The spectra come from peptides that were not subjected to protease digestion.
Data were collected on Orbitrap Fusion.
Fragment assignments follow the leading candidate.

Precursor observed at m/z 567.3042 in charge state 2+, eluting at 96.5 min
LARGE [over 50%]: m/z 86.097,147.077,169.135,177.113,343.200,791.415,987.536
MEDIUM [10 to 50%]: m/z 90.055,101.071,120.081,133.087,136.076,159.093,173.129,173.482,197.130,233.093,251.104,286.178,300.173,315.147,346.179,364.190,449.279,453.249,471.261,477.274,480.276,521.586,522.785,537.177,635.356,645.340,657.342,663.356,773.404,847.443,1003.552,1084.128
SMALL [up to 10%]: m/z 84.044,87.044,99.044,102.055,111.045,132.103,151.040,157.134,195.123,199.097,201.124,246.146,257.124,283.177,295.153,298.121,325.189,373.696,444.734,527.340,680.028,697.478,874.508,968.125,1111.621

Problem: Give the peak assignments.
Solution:
  90.055 y1 +A
  147.077 y2 +G
  246.146 y3 +V
  343.200 y4 +P
  471.261 y5 +Q
  657.342 y6 +W
  251.104 b2 +YS
  364.190 b3 +L
  477.274 b4 +I
  663.356 b5 +W
  791.415 b6 +Q
  987.536 b8 +PV
  325.189 y4-18
  233.093 b2-18
  346.179 b3-18
  645.340 b5-18
  773.404 b6-18
  449.279 a4
  635.356 a5
  169.135 internal PV-28
  173.129 internal SL-28
  197.130 internal PV
  201.124 internal SL
  300.173 internal IW
  315.147 internal WQ
  84.044 immonium Q-17
  86.097 immonium L/I
  101.071 immonium Q
  136.076 immonium Y
  159.093 immonium W

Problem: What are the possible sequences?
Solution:
* YSLIWQPVGA	99%

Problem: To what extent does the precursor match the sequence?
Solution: Error +1.9 ppm vs. calculated m/z 567.3031.